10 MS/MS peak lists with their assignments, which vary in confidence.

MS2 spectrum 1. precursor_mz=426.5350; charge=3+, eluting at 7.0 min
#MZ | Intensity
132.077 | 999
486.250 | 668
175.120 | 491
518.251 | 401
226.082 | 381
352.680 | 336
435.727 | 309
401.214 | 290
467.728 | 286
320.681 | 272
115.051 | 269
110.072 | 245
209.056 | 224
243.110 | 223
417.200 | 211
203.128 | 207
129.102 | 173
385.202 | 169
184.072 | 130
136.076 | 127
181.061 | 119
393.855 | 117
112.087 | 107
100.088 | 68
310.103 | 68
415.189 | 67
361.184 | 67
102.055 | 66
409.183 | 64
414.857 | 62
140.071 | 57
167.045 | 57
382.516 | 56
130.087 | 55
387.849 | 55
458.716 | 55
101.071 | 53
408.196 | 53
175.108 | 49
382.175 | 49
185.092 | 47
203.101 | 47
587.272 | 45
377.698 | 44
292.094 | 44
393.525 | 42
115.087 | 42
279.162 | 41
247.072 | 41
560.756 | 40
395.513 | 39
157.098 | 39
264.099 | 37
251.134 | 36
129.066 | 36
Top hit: NQTTEM(+15.99)RPER
Probability: 99%
Formula: C49H84N18O20S; Calculated monoisotopic mass: 1276.5830 Da; Bond coverage: 7 of 9
Ions assigned:
101.071: Q immonium
102.055: E immonium
112.087: R-NH3 immonium
175.120: y1
226.082: b2-NH3
243.110: b2
279.162: y4^2
320.681: y5-CH4SO^2
352.680: y5^2
385.202: y6-CH4SO^2
401.214: y3
408.196: y6-H2O^2
417.200: y6^2
435.727: y7-CH4SO^2
458.716: y7-H2O^2
467.728: y7^2
486.250: y8-CH4SO^2
518.251: y8^2

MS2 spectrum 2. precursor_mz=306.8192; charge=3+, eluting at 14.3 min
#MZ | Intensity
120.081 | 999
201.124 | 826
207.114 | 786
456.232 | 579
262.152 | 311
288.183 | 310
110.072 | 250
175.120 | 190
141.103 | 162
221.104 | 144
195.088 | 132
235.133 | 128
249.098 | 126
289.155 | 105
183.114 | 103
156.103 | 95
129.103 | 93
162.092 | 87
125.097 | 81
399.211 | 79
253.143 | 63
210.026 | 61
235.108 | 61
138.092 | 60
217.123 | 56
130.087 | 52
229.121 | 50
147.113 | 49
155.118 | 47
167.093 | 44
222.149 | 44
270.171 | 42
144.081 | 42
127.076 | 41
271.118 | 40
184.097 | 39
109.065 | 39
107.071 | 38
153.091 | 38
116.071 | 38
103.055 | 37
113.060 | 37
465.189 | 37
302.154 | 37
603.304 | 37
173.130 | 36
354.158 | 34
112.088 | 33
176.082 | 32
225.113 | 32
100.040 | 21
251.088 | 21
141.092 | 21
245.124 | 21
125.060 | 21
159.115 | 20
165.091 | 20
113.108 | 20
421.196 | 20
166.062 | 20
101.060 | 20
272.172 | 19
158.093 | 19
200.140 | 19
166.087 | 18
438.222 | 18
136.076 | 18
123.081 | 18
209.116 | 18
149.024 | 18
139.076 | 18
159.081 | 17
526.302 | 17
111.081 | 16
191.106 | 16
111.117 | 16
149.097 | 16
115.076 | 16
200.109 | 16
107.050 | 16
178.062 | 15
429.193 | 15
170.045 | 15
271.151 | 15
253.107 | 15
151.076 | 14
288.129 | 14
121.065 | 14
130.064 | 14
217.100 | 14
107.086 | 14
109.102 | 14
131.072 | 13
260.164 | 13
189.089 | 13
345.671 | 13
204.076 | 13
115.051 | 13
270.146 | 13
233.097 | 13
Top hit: DLSFGHSR
Probability: 99%
Formula: C39H59N13O13; Calculated monoisotopic mass: 917.4355 Da; Bond coverage: 6 of 7
Ions assigned:
110.072: H immonium
112.088: R-NH3 immonium
120.081: F immonium
158.093: y1-NH3
167.093: int(GH-CO)
175.120: y1
191.106: y3-H2O^2
195.088: int(GH)
200.109: y3^2
201.124: a2
207.114: int(SF-CO)
217.100: int(SF-H2O)
229.121: b2
235.108: int(SF)
245.124: y2-NH3
262.152: y2
302.154: y5^2
345.671: y6^2
399.211: y3
438.222: y4-H2O
456.232: y4
603.304: y5

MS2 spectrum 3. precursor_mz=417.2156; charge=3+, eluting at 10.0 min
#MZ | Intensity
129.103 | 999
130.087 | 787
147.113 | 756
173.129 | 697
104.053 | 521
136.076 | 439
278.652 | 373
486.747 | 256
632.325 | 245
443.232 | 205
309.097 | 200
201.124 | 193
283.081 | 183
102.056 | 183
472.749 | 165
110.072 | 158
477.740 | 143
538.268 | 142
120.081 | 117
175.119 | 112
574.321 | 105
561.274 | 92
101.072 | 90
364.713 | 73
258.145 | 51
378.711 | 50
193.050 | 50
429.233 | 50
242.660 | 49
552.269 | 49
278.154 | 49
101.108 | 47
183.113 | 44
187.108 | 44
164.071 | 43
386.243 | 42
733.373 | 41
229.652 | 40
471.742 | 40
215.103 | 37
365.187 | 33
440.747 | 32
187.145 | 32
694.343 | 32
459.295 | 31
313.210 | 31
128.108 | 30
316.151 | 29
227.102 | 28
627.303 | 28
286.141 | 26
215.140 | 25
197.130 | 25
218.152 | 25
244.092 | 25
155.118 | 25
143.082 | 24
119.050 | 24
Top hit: RRQDSLESMK
Probability: 99%
Formula: C49H88N18O18S; Calculated monoisotopic mass: 1248.6245 Da; Bond coverage: 6 of 9
Ions assigned:
101.072: Q immonium
101.108: K immonium
102.056: E immonium
104.053: M immonium
129.103: y1-H2O
130.087: y1-NH3
147.113: y1
173.129: int(SL-CO)
183.113: int(SL-H2O)
201.124: int(SL)
244.092: int(QD)
278.154: y2
278.652: b4^2
313.210: b2
316.151: int(DSL)
365.187: y3
378.711: b6^2
443.232: b7^2
477.740: b8-H2O^2
486.747: b8^2
538.268: y9-H2O^2
552.269: b9^2
694.343: y6

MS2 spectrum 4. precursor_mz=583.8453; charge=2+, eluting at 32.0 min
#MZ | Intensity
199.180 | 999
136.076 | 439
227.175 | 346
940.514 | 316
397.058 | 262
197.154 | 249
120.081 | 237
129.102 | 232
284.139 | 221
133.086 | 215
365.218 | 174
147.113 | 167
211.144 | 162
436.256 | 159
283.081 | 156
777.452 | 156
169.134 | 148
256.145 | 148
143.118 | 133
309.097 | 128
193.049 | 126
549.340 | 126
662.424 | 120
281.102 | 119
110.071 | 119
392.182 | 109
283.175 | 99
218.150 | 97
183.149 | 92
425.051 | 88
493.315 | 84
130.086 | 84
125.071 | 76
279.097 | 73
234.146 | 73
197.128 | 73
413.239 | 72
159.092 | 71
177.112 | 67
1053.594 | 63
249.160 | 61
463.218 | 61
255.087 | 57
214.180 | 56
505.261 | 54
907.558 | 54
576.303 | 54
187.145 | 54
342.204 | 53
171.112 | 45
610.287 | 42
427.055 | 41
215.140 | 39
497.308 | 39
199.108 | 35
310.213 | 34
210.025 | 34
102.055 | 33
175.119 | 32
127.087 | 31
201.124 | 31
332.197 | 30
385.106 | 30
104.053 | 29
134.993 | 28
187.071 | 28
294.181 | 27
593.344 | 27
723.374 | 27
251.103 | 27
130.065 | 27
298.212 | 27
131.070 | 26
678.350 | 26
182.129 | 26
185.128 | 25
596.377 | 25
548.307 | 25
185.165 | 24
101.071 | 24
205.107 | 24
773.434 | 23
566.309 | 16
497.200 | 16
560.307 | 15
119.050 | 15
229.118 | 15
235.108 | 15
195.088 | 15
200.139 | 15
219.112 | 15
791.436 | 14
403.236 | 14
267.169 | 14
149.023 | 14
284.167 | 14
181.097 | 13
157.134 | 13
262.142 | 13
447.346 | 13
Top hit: ILYDILAFAK
Probability: 99%
Formula: C58H91N11O14; Calculated monoisotopic mass: 1165.6747 Da; Bond coverage: 9 of 9
Ions assigned:
120.081: F immonium
129.102: y1-H2O
130.086: y1-NH3
136.076: Y immonium
147.113: y1
157.134: int(LA-CO)
185.128: int(LA)
199.180: a2
200.139: y2-H2O
201.124: y2-NH3
218.150: y2
219.112: int(AF)
227.175: b2
229.118: int(DI)
251.103: int(YD-CO)
279.097: int(YD)
298.212: int(ILA)
332.197: int(LAF)
342.204: int(DIL)
365.218: y3
392.182: int(LYD)
403.236: int(LAFA)
413.239: int(DILA)
436.256: y4
505.261: b4
549.340: y5
662.424: y6
777.452: y7
940.514: y8
1053.594: y9

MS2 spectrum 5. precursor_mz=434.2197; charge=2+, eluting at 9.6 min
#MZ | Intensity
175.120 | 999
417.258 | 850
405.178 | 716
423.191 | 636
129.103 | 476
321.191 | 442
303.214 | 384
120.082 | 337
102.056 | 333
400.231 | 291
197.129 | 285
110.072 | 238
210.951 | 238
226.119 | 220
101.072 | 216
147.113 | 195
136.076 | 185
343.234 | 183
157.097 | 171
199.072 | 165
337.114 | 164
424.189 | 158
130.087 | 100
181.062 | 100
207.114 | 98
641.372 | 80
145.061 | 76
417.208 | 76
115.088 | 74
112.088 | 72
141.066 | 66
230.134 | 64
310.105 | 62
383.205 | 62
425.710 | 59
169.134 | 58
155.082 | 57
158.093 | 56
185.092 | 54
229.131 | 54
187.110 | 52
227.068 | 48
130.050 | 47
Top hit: unassigned

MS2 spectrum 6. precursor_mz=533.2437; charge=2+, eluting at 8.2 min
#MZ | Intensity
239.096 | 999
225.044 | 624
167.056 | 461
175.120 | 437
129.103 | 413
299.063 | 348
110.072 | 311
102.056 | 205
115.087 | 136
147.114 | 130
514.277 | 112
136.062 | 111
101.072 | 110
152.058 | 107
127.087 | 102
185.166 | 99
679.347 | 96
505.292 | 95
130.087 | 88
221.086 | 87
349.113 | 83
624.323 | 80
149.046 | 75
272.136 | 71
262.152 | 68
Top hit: none found

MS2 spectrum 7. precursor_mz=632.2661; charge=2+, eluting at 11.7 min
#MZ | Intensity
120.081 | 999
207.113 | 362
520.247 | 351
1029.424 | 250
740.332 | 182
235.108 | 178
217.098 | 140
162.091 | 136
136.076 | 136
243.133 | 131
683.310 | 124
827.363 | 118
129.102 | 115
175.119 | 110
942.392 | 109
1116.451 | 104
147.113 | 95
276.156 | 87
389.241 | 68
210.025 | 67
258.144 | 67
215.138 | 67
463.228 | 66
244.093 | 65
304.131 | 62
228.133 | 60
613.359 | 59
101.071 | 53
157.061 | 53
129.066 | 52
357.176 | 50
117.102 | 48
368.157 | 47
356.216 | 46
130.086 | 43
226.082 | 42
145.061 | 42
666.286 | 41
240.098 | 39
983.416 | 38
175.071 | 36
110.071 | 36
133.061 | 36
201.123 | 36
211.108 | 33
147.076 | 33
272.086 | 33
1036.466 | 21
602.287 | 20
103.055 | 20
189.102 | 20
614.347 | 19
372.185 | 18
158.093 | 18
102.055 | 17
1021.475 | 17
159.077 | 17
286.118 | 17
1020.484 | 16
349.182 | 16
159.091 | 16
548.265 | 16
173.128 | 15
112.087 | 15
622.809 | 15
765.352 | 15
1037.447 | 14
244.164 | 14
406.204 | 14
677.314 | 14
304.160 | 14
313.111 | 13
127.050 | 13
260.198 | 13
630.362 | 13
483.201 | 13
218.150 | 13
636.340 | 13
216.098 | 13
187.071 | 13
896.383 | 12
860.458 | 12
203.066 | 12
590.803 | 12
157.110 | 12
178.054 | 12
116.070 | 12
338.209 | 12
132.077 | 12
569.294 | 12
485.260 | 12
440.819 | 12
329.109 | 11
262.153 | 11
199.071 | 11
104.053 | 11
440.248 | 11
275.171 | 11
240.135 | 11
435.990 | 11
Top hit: no confident match

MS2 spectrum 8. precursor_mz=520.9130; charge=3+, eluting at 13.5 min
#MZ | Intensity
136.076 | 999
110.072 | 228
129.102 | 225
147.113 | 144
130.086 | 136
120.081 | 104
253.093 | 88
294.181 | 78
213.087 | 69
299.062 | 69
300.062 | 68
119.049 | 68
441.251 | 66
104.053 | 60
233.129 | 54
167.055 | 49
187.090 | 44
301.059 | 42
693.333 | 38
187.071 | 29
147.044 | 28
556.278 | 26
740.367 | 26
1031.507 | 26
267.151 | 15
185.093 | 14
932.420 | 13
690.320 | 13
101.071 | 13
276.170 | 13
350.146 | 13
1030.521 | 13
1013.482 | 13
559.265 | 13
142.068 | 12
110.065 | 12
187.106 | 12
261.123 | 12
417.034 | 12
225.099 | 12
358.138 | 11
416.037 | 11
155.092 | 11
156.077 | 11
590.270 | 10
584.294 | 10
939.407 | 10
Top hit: no peptide assigned

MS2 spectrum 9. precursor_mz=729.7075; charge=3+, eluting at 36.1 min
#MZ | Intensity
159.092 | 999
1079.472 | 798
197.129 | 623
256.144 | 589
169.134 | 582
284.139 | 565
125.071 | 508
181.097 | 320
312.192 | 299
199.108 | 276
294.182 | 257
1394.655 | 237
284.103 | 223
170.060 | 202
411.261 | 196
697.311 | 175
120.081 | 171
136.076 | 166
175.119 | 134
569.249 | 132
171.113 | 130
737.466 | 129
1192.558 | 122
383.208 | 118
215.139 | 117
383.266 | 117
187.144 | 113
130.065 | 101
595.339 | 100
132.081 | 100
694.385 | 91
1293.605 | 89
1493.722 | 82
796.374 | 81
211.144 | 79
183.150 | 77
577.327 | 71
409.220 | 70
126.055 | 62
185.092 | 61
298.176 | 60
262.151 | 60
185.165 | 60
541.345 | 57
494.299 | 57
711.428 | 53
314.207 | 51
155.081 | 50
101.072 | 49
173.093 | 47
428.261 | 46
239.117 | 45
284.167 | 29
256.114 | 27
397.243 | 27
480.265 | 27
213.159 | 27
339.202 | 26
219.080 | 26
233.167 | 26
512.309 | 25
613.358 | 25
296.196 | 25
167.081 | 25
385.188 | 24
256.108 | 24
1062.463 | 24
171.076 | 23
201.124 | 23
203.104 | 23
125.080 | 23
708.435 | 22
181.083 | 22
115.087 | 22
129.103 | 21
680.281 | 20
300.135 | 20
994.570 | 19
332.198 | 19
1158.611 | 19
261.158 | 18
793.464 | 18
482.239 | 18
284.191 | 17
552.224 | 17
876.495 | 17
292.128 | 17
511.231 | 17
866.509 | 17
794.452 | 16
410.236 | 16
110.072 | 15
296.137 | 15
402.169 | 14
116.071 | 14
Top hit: no reliable match

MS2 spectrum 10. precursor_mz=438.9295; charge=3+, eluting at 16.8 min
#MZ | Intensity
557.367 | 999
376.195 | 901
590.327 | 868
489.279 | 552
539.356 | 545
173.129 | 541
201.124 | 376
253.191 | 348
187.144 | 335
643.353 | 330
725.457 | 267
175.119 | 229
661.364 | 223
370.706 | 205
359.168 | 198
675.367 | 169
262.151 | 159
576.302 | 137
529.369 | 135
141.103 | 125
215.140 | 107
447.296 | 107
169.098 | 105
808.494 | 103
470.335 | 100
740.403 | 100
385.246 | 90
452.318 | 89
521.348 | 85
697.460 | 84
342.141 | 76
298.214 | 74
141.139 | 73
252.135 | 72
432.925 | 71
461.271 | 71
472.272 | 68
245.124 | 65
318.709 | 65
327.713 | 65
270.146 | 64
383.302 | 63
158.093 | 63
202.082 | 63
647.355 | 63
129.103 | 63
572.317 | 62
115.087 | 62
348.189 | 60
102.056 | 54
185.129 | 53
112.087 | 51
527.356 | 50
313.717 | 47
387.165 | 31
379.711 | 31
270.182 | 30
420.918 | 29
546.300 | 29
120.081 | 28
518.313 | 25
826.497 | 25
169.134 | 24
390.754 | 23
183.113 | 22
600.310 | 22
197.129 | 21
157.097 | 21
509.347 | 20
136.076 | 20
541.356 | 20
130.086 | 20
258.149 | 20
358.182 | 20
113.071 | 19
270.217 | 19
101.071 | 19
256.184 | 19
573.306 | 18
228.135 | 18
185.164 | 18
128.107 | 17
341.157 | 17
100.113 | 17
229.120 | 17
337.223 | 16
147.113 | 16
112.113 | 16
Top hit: unassigned

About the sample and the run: The material is from Homo sapiens. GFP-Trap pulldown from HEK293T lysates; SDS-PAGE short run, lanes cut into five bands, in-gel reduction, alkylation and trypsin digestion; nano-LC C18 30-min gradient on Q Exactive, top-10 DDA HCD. Conditions of this sample: strain: HEK293T; material: cell lysate; genotype: transient expression of GFP; treatment: GFP bait (control); medium: DMEM with 10% fetal bovine serum; extract: GFP-Trap pulldown. Enzyme: trypsin. The measurements used Orbitrap Fusion Lumos as the mass spectrometer and HCD for fragmentation.